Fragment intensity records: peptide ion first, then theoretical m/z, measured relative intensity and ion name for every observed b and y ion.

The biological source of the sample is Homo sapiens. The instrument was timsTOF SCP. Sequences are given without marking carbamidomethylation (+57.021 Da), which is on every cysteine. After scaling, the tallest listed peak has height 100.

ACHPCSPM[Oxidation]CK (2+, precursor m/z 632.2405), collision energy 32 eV
307.143 23 y2
369.134 100 b3
454.179 31 y3
551.232 51 y4
626.217 21 b5
638.264 24 y5
713.249 52 b6
798.294 16 y6
895.347 81 y7
957.338 19 b8
1032.406 19 y8
1117.368 9 b9

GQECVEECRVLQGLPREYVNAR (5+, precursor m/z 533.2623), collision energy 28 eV
315.130 25 b3
360.199 27 y3
454.241 35 y7++
459.267 10 y4
475.161 22 b4
502.767 100 y8++
587.820 39 y10++
651.849 4 y11++
751.373 10 y6

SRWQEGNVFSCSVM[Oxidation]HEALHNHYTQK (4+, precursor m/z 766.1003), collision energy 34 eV
430.220 30 b3
479.230 95 b8++
676.341 51 y5
762.854 50 y12++
855.904 57 y14++
858.385 38 b7
911.393 87 b15++
957.454 46 b8
979.436 100 y16++
1052.970 46 y17++
1104.522 80 b9
1252.558 57 y21++

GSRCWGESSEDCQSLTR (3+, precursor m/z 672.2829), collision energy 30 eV
382.690 65 y6++
417.172 48 b7++
440.203 69 y7++
461.193 54 b4
476.283 54 y4
504.204 38 b9++
504.724 60 y8++
604.341 94 y5
626.238 100 b11++
647.272 63 b5
704.293 33 b6
706.254 52 b12++
764.372 33 y6
833.336 37 b7
879.399 30 y7
920.368 6 b8
1007.400 24 b9
1008.441 44 y8
1095.474 16 y9
1182.505 24 y10

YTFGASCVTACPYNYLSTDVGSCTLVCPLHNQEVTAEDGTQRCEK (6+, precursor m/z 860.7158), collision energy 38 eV
439.711 100 y7++
469.208 76 b4
540.245 92 b5
597.264 60 y10++
787.308 67 b7
886.376 60 b8
987.424 49 b9
993.442 21 y8
1056.492 70 y18++
1058.461 94 b10
1122.484 79 y9
1136.508 81 y19++

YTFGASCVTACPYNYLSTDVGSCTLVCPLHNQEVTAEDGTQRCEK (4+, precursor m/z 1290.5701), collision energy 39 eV
439.711 100 y7++
540.245 85 b5
627.277 88 b6
761.844 55 y13++
787.308 65 b7
878.415 81 y7
886.376 43 b8
987.424 46 b9
1058.461 13 b10
1218.492 93 b11
1294.569 52 y11